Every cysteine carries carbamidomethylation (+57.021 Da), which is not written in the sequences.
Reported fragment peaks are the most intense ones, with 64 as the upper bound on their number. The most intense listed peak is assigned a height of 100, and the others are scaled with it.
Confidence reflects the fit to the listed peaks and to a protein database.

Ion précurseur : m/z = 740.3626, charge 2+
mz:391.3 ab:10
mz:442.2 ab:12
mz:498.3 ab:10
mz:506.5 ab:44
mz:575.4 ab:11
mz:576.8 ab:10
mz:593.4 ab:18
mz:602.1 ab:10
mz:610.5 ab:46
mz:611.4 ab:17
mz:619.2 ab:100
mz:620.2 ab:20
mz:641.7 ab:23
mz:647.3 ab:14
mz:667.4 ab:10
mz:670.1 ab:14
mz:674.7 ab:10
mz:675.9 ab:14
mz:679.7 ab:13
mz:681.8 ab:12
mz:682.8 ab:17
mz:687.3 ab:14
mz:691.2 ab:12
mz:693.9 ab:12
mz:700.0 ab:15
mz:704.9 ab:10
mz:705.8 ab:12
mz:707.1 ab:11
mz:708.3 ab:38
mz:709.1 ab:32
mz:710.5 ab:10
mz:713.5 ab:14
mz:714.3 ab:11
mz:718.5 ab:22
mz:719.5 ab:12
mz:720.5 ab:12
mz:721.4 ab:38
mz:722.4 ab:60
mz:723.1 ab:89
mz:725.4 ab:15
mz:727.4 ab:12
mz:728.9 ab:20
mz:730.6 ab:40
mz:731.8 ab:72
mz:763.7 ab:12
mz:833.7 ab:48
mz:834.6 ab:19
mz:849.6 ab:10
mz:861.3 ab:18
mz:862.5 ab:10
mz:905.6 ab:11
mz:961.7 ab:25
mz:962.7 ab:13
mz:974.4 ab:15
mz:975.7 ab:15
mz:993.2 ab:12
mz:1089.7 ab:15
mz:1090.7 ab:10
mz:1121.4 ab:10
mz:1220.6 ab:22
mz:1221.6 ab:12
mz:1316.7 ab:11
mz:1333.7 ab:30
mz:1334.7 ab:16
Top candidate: DQM(+15.99)QQDVIM(+15.99)VLK (confidence 0.99)
Calculated monoisotopic mass: 1478.7109 Da
Precursor mass error: -0.2 ppm
Intensity explained: 41%
Cleavages seen: 9 of 11
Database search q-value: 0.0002
Stretches of unproven order: D1-M3
Fragment assignments:
506.5,y4
718.5,y6
833.7,y7
961.7,y8
1089.7,y9
391.3,b3
647.3,b5
861.3,b7
974.4,b8
1121.4,b9
1220.6,b10
1333.7,b11
1316.7,b11-NH3
619.2,y5 or y10++
731.8,prec-H2O++
719.5,y6 13C
834.6,y7 13C
862.5,b7 13C
962.7,y8 13C
1090.7,y9 13C
1221.6,b10 13C
1334.7,b11 13C

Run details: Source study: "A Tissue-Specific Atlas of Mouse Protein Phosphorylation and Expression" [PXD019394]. The sample material stems from Mus musculus. Sample details: run type: fraction series; material: brain; extract: whole proteome, in-gel tryptic digest; fraction: 2. The peptides come from proteins digested with trypsin. Recorded with CID fragmentation (instrument: LTQ Orbitrap). Fragment tolerance: 0.5 m/z.